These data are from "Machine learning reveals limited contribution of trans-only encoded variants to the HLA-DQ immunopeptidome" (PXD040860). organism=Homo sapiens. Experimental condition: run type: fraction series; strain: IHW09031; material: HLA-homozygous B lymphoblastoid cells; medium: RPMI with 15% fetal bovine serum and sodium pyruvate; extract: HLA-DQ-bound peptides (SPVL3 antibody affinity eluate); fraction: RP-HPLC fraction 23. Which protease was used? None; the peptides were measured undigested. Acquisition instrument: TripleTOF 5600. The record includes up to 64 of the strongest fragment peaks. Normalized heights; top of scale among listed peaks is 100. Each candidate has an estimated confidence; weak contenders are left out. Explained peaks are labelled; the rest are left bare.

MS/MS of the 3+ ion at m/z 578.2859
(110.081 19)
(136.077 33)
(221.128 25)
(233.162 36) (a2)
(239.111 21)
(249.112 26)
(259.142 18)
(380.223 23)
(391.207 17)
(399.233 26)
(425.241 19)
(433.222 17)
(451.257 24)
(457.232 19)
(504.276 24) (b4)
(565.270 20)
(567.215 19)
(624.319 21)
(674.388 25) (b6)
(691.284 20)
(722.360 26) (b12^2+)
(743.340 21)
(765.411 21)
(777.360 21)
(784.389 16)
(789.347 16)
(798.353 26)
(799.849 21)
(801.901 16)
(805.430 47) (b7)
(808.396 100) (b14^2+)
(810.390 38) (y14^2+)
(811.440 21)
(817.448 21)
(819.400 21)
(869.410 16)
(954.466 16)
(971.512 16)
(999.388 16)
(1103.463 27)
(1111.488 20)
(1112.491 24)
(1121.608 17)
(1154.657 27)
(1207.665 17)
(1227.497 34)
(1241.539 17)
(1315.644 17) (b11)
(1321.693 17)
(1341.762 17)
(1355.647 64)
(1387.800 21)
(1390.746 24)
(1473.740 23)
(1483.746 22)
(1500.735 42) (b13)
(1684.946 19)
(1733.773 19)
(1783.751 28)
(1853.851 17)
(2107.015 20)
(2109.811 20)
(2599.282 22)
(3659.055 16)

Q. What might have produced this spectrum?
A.
1) IFKDLGMMIHEQGDV	0.99

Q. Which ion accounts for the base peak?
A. It is b14^2+ at m/z 808.396: the first 14 residues (IFKDLGMMIHEQGD), charge 2+.

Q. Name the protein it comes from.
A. Syntaxin-7 (STX7, O15400), residues 188 to 202.

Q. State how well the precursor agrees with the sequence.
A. The expected m/z is 578.2847, making the error +2.0 ppm.

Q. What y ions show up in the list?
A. y14.